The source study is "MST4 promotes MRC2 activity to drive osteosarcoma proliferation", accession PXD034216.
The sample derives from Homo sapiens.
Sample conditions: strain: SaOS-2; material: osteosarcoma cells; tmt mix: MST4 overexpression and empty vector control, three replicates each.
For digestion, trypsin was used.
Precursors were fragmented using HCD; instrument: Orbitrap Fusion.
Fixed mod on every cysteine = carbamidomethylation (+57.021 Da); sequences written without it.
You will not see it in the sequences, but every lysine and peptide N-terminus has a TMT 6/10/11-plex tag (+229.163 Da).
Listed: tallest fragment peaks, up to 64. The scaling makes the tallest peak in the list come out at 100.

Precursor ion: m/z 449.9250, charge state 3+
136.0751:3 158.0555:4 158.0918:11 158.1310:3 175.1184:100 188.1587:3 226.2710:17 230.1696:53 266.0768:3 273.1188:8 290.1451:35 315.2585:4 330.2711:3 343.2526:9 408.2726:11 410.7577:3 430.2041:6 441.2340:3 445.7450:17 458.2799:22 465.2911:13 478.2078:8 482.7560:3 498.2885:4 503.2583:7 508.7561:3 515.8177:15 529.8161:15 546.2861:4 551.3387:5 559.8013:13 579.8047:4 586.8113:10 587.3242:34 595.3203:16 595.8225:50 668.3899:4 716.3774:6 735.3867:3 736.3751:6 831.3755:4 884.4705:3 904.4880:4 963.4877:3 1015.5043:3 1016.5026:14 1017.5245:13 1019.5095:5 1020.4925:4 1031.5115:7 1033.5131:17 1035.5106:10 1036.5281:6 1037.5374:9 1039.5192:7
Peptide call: IDKNEDR
Match confidence: firm, 99%
Molecular formula: C51[13C]8H100N14[15N]2O19
Monoisotopic mass: 1346.7560 Da
Protein match: Mediator of RNA polymerase II transcription subunit 15 (MED15, Q96RN5)
Species: Homo sapiens
Annotation: 158.0918 is y1-NH3, 175.1184 is y1, 230.1696 is whole tag, 273.1188 is y2-NH3, 290.1451 is y2, 315.2585 is a1, 343.2526 is b1, 408.2726 is b3²⁺, 445.7450 is y5²⁺, 458.2799 is b2, 465.2911 is b4²⁺, 503.2583 is y6²⁺, 529.8161 is b5²⁺, 587.3242 is b6²⁺, 716.3774 is DKNE internal